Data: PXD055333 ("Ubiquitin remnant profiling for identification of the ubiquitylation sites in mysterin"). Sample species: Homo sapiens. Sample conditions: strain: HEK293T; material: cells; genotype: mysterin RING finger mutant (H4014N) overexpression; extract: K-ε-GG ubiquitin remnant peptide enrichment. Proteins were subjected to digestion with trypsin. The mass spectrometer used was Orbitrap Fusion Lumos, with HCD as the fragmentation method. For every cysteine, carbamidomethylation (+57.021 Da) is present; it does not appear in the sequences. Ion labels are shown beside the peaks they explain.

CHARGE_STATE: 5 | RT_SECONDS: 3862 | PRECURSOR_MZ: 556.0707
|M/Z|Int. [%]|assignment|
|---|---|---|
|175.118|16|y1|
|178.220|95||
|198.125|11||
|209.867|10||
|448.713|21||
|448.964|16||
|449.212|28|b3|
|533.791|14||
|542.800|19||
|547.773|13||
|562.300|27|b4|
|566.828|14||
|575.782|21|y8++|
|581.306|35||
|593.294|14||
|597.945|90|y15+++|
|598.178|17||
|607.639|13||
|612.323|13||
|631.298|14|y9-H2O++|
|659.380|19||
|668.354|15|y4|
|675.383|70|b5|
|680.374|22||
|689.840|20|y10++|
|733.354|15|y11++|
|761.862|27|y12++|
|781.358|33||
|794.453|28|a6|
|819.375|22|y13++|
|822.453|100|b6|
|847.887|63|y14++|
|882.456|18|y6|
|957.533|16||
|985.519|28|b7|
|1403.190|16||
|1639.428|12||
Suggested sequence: RYELLFYPGDGSVEMHDVK(+114.04)NHR
Certainty: 99%
Precursor mass error: -0.6 ppm
Cleavages seen: 14 of 21
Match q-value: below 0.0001
From protein: Nucleoside diphosphate kinase homolog 7 (NME7, Q9Y5B8)
Protein positions: 23-44
Species: Homo sapiens
Measured neutral mass: 2775.317 Da
Residues whose order the peaks leave open: R1-E3, V13-E14, M15-H16, D17-V18, K19-H21